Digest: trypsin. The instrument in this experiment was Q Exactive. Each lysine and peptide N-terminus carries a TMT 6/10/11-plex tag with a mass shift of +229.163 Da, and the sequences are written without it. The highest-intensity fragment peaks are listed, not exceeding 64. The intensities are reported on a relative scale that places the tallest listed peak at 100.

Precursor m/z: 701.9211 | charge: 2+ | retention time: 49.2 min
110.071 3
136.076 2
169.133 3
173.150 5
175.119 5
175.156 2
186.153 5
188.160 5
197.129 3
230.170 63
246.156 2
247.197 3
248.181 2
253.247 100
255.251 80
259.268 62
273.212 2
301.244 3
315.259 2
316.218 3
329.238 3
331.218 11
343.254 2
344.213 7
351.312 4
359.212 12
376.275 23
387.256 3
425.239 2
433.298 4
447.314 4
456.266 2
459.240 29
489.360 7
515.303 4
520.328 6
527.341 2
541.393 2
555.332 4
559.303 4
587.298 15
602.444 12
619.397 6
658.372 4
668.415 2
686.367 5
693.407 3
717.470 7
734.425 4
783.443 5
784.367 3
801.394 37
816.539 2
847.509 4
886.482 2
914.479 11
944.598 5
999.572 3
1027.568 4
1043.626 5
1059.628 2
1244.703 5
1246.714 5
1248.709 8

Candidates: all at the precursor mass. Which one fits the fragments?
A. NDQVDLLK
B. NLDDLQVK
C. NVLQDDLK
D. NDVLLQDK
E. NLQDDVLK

Answer: A
In terms of matched b and y ions, the counts are 14 for A, 4 for B, 6 for C, 6 for D and 6 for E.

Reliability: 99%
Peak annotations:
m/z 230.170: cleaved tag
m/z 316.218: a1+
m/z 344.213: b1+
m/z 376.275: y1+
m/z 459.240: b2+
m/z 489.360: y2+
m/z 559.303: a3+
m/z 587.298: b3+
m/z 602.444: y3+
m/z 658.372: a4+
m/z 686.367: b4+
m/z 693.407: precursor-NH3++
m/z 717.470: y4+
m/z 784.367: b5-NH3+
m/z 801.394: b5+
m/z 816.539: y5+
m/z 886.482: a6+
m/z 914.479: b6+
m/z 944.598: y6+
m/z 999.572: a7+
m/z 1027.568: b7+
m/z 1059.628: y7+